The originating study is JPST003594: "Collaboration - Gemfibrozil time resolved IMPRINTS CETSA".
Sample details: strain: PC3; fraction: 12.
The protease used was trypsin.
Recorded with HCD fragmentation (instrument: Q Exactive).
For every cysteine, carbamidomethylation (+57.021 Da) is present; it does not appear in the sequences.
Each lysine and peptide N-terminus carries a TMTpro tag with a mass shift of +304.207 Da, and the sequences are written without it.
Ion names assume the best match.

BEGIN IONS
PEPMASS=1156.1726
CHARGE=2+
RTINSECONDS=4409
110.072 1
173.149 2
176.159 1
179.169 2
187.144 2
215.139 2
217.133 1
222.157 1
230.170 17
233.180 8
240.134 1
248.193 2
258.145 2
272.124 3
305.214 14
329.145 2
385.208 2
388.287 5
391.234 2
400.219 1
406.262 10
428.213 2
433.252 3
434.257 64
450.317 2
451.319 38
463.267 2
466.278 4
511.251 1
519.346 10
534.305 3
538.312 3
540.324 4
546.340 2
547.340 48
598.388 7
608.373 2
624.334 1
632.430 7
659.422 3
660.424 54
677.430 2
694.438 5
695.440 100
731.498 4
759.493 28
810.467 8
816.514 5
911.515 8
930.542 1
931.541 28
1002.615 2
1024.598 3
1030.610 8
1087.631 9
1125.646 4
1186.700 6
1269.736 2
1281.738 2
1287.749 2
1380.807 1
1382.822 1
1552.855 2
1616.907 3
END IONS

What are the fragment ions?
451.319 [y1], 598.388 [y2], 695.440 [y3], 810.467 [y4], 911.515 [y5], 1024.598 [y6], 1125.646 [y7], 1281.738 [y9], 1380.807 [y10], 1552.855 [y12], 434.257 [b1], 547.340 [b2], 660.424 [b3], 759.493 [b4], 816.514 [b5], 931.541 [b6], 1030.610 [b7], 1087.631 [b8], 1186.700 [b9], 1287.749 [b10], 1616.907 [b13], 677.430 [y3-H2O], 930.542 [y15-H2O 2+], 1269.736 [b10-H2O], 1382.822 [b11-H2O], 406.262 [a1], 519.346 [a2], 632.430 [a3], 731.498 [a4], 1002.615 [a7], 187.144 [internal TI-CO], 215.139 [internal TI], 240.134 [internal GVT-H2O], 258.145 [internal GVT], 272.124 [internal VGD], 329.145 [internal GDVG], 385.208 [internal LVGD], 305.214 [tag ion]

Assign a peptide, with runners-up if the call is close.
EILVGDVGVTITDPFK (99%)

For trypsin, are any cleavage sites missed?
No site was missed.

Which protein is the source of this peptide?
Destrin (DSTN, P60981), residues 54 to 69.

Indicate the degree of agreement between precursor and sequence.
Theory gives m/z 1156.1739; the error is then -1.1 ppm.